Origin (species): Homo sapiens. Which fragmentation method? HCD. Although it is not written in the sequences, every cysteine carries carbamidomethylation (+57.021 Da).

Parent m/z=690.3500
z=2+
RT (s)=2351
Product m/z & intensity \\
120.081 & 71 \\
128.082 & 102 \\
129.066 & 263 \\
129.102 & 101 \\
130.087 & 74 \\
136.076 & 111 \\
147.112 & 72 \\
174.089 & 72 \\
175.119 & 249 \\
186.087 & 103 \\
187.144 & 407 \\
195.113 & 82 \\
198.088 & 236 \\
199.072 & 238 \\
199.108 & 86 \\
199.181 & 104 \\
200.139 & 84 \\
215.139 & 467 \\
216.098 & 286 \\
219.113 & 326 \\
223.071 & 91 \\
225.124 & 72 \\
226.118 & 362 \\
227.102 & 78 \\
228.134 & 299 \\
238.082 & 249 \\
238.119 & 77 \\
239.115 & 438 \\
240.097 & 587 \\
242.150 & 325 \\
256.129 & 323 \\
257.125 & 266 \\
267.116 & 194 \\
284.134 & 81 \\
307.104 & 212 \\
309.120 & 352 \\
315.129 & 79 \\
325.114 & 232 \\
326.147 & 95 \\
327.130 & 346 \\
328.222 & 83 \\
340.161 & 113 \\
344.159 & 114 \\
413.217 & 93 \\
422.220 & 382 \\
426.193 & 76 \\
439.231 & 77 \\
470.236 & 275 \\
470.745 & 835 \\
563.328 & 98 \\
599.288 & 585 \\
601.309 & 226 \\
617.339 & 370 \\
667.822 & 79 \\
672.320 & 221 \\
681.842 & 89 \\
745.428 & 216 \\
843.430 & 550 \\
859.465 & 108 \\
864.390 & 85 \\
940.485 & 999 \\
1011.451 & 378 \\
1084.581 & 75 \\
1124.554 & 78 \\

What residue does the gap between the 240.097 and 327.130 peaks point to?
The observed gap, 87.033, agrees with the residue mass of serine (S), 87.032.

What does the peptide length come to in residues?
The peptide is 12 residues long.

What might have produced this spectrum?
(pyro)-QQSLPPESQQVR (almost certain)

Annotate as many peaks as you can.
- y1, 175.119
- y5, 617.339
- y7, 843.430
- y7²⁺, 422.220
- y8, 940.485
- y8²⁺, 470.745
- b2, 240.097
- b3, 327.130
- y7-H2O²⁺, 413.217
- b2-NH3, 223.071
- b3-H2O, 309.120
- precursor-NH3²⁺, 681.842
- internal-SQQ-H2O, 326.147
- internal-SQQ, 344.159

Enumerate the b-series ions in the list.
b2 and b3.